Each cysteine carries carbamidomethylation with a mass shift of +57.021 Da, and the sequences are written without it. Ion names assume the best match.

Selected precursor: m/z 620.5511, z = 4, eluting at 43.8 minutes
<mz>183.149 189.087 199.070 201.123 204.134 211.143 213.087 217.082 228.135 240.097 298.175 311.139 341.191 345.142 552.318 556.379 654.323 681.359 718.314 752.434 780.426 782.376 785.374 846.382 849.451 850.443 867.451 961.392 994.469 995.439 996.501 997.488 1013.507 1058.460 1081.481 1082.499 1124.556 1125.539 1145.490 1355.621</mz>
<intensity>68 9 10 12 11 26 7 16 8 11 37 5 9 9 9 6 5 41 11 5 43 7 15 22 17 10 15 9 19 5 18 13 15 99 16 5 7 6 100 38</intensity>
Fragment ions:
  204.13 y_2 +GK
  341.19 y_3 +H
  718.31 y_6 +TM[Oxidation]E
  846.38 y_8 +GA
  961.39 y_9 +D
  1058.46 y_10 +P
  1145.49 y_11 +S
  1355.62 y_13 +PI
  552.32 b_4
  681.36 b_5 +E
  780.43 b_6 +V
  867.45 b_7 +S
  996.50 b_8 +E
  1124.56 b_9 +Q
  654.32 y_6-CH4SO
  782.38 y_8-CH4SO
  1081.48 y_11-CH4SO
  849.45 b_7-H2O
  850.44 b_7-NH3
  752.43 a_6
  183.15 int PI-CO
  189.09 int SE-CO
  199.07 int SE-H2O
  201.12 int IS
  211.14 int PI
  213.09 int PD
  217.08 int SE
  298.18 int PIS
  311.14 int FY
  345.14 int SEQ
Best candidate: KFYLEVSEQPISPDGATM[Oxidation]EHGK
Certainty: high
Modifications: oxidation on M18
Chemical formula: C109H167N27O37S
Theoretical neutral mass: 2478.1737 Da
Precursor mass error: +0.6 ppm
Explained intensity: 87%
Species: Sordaria macrospora
Neutral mass: 2478.175 Da
Residues whose order the peaks leave open: K1-L4, P10-I11, G15-A16, T17-E19, G21-K22

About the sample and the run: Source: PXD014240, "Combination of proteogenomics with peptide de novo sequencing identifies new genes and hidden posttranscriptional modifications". The material is from Sordaria macrospora. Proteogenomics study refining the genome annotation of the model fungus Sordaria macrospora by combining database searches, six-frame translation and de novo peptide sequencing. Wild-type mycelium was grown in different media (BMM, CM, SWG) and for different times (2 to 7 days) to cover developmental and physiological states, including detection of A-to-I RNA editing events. Experimental condition: strain: R19027 (wild type); genotype: wild type; genome: PRJNA391581; material: mycelium; time: 7 days; medium: BMM liquid medium; method: trypsin digestion, pH 8. The digestion used trypsin.